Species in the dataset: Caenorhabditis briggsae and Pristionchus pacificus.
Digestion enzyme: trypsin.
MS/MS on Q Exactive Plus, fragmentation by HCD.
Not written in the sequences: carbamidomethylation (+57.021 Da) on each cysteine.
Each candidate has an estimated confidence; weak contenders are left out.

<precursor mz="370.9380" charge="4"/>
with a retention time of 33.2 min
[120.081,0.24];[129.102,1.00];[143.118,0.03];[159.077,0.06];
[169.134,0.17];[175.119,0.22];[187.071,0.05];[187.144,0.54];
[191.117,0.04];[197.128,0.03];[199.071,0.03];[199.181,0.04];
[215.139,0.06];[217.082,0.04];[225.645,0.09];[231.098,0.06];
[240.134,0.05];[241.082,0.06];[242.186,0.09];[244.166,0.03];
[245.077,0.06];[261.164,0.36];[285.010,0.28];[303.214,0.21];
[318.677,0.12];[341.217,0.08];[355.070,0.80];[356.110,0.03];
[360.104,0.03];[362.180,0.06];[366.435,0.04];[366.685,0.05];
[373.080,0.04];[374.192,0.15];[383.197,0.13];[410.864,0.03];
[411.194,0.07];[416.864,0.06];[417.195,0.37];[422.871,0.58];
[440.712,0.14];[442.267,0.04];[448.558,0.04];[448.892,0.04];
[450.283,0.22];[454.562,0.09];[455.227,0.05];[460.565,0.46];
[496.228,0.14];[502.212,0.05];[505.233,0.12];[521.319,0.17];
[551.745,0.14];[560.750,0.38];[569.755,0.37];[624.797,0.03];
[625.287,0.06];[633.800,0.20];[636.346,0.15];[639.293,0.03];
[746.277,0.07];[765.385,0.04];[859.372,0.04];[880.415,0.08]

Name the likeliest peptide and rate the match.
{"TLKEEDEDAFKR": "secure, 99%"}

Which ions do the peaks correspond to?
* 422.871 = y10+++
* 187.144 = a2+
* 460.565 = y11+++
* 560.750 = y9-H2O++
* 569.755 = y9++
* 261.164 = y4++
* 120.081 = immonium F
* 175.119 = y1+
* 450.283 = y3+
* 303.214 = y2+
* 633.800 = y10++
* 521.319 = y4+
* 636.346 = y5+
* 374.192 = y6-H2O++
* 440.712 = y7++
* 496.228 = y8-H2O++
* 383.197 = y6++
* 318.677 = y5++
* 505.233 = y8++
* 225.645 = y3++
* 242.186 = int. LK
* 880.415 = y7+
* 159.077 = int. DA-CO
* 215.139 = b2+
* 245.077 = int. ED
* 625.287 = y10-NH3++
* 366.685 = prec-H2O++++ 13C
* 187.071 = int. DA
* 502.212 = int. KEED
* 217.082 = int. ED-CO
* 366.435 = prec-H2O++++
* 765.385 = y6+
* 360.104 = int. DED
* 624.797 = y10-H2O++
* 197.128 = b2-H2O+

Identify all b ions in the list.
b2.

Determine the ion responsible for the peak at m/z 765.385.
The identity of the m/z 765.385 peak is y6+: the last 6 residues (EDAFKR), charge 1+.